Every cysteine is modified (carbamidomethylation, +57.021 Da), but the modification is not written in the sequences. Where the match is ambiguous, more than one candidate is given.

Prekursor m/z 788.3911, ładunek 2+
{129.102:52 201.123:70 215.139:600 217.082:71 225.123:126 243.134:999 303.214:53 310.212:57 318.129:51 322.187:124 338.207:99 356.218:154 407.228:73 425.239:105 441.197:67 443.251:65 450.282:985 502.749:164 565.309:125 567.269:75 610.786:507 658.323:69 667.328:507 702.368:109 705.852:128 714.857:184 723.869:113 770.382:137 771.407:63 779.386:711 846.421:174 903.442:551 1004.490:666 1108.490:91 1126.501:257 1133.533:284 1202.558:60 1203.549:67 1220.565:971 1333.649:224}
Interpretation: ELISETGGSHDKRF [99%]
Formula: C67H106N20O24; Monoisotopic mass: 1574.7689 Da; Precursor mass error: -0.8 ppm; Explained intensity: 93%; Cleavages seen: 12 of 13; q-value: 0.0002; Measured neutral mass: 1574.768 Da; Order not fixed by the main ion series: G8-S9
Annotated peaks: y2 +RF = 322.187, y3 +K = 450.282, y4 +D = 565.309, y5 +H = 702.368, y7 +GS = 846.421, y8 +G = 903.442, y9 +T = 1004.490, y9^2 = 502.749, y10 +E = 1133.533, y10^2 = 567.269, y11 +S = 1220.565, y11^2 = 610.786, y12 +I = 1333.649, y12^2 = 667.328, y13^2 +L = 723.869, b2 +EL = 243.134, b3 +I = 356.218, b4 +S = 443.251, b11 = 1126.501, b13^2 +KR = 705.852, y11-18 = 1202.558, y11-17 = 1203.549, y12-18^2 = 658.323, b2-18 = 225.123, b3-18 = 338.207, b4-18 = 425.239, b11-18 = 1108.490, a2 = 215.139, precursor-18^2 = 779.386, internal-IS = 201.123, internal-SE = 217.082, internal-SET = 318.129

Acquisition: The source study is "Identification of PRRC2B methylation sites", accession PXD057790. The sample was taken from Homo sapiens. Experimental condition: strain: HEK 293T; extract: chymotrypsin digest. The protein sample was treated with chymotrypsin for digestion. Note that the data were acquired on Q Exactive with HCD fragmentation.